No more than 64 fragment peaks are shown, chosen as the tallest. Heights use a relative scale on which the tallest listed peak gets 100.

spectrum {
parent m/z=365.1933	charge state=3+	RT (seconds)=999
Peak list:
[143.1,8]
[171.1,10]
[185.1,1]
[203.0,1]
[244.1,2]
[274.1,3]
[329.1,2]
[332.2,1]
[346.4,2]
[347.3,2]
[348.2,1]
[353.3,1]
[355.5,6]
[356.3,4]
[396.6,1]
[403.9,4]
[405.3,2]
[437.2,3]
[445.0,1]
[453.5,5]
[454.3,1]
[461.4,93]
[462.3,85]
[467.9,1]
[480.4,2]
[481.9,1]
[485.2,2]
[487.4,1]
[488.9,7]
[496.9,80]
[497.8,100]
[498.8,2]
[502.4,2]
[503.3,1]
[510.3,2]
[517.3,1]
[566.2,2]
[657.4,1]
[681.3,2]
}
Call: VANKDEYVR, probability 0.99
Modifications: none
Elemental formula: C47H76N14O16
Calculated monoisotopic mass: 1092.5564 Da
Mass error: +1.6 ppm
Intensity explained: 30%
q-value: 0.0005
Order not fixed by the main ion series: D5-E6, V8-R9
Peak annotations: a2 at 143.1 | b2 at 171.1 | y2 at 274.1 | b6++ at 329.1 | y6++ at 405.3 | y3 at 437.2 | y8++ at 497.8 | b5-H2O at 510.3 | y5 at 681.3

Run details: Protease: trypsin. Mass spectrometer: LTQ Orbitrap Velos. Fragmentation method: CID. The fragment scans are low resolution (about ±0.5 m/z).